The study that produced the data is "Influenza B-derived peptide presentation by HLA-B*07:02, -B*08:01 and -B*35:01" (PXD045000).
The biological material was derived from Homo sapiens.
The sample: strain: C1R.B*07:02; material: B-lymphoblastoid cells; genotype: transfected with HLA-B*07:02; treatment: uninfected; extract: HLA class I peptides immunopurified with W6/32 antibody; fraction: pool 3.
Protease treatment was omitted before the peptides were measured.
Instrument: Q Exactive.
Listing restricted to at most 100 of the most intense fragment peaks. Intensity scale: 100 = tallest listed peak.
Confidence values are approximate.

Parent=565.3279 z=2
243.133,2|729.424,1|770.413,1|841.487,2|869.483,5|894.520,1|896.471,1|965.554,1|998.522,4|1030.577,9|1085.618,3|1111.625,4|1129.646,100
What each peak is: 729.424: y7 | 896.471: b8-NH3 | 965.554: y9-NH3 | 1129.646: precursor
Best match: FPRTPARSVV - uncertain, 60%; other - uncertain, 40%